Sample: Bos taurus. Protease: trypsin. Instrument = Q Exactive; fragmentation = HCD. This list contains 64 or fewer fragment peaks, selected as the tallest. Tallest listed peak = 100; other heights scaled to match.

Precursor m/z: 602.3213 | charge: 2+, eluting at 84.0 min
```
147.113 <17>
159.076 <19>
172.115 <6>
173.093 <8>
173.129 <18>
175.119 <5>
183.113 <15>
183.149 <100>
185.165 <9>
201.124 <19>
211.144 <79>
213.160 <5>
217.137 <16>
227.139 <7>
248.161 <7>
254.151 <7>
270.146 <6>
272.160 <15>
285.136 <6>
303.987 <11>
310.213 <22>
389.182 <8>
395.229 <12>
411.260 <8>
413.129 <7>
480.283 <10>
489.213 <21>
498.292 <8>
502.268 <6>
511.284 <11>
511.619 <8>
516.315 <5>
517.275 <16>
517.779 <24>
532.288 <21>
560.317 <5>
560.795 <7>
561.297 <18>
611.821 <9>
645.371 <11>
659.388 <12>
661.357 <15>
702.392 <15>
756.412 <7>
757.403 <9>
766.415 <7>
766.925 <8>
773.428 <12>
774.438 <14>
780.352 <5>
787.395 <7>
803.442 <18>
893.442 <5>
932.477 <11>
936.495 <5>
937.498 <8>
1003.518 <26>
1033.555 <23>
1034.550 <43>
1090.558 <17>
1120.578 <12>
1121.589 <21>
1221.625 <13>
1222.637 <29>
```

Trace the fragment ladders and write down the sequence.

Charge 2+ and m/z 602.3213 put the neutral mass of the precursor at 1202.628 Da.

Series: y; read from: C-terminus; start: water plus a proton (19.018):
y1 175.119: +156.101 = R
y ion 516.315: +341.196 = an unread stretch
y ion 702.392: +186.077 = W
y ion 803.442: +101.050 = T
y ion 932.477: +129.035 = E
y ion 1003.518: +71.041 = A
y ion 1090.558: +87.040 = S
Gap from the last y ion to MH+: 113.08 = L/I

The b series is read from the N-terminus and starts from a proton (1.007):
b2 201.124: +200.117 = tentatively L/I + S, or T + V, order unknown
b3 272.160: +71.036 = A

Result: LSAETW(341.196 Da)R, incomplete where a mass is shown. L is written for L/I.

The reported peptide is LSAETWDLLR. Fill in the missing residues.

DLL weighs 341.195, for the gap of 341.196.
Its calculated mass is 1202.630 Da, and the precursor gives 1202.628.

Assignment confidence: 99%
Assignments: a(2) at 173.129 | y(1) at 175.119 | b(2)-H2O at 183.113 | b(2) at 201.124 | b(3)-H2O at 254.151 | b(3) at 272.160 | y(8)^2 at 502.268 | y(4) at 516.315 | y(5) at 702.392 | y(6) at 803.442 | y(7) at 932.477 | y(8) at 1003.518 | y(9) at 1090.558
Likely interfering peptide: TGIPIVTSPYQIHFTK, charge 3, m/z 601.33; its peaks: y(1) at 147.113 | b(2) at 159.076 | y(2) at 248.161 | y(3) at 395.229 | y(4) at 532.288 | y(5) at 645.371 | y(6) at 773.428 | y(7) at 936.495 | y(8) at 1033.555 | y(9) at 1120.578 | y(10) at 1221.625